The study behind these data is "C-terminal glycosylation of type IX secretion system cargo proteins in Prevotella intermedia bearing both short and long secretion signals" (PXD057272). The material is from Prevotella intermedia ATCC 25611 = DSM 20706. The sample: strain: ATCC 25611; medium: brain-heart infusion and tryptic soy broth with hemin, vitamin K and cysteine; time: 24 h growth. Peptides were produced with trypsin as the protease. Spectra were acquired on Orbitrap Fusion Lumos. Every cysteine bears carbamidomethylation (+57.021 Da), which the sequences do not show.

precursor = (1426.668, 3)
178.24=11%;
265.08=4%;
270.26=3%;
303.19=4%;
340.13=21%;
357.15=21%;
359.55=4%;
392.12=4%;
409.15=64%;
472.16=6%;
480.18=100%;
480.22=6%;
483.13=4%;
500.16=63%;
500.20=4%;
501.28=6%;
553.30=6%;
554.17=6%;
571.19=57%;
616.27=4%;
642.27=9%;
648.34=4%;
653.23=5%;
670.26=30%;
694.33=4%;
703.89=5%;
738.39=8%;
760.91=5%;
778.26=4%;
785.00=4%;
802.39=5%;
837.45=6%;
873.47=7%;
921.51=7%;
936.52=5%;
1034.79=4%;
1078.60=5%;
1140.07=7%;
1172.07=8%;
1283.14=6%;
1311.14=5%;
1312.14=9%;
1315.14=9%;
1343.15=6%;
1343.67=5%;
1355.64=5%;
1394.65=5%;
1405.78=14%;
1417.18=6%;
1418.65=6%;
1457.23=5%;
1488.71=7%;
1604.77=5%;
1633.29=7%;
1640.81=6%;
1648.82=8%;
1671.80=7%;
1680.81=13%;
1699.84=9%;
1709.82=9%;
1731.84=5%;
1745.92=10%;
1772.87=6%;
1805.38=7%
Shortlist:
#1 [Glu->pyro-Glu]-ENNCAVFTPSSIGSFGPSTPHDM[Oxidation]TPQDTVQRPGTIYGVSK (35%)
Identified fragments: 340.13 [b3], 472.16 [a4], 483.13 [b4-NH3], 500.16 [b4], 553.30 [y5], 554.17 [b5-NH3], 571.19 [b5], 642.27 [a6], 653.23 [b6-NH3], 670.26 [b6], 760.91 [y14++], 873.47 [y16++], 921.51 [y9], 1140.07 [y21-CH4SO++], 1172.07 [y21++], 1343.15 [y25++], 1405.78 [y13], 1488.71 [y28++], 1648.82 [y32-CH4SO++], 1671.80 [y32-H2O++], 1680.81 [y32++], 1745.92 [y16]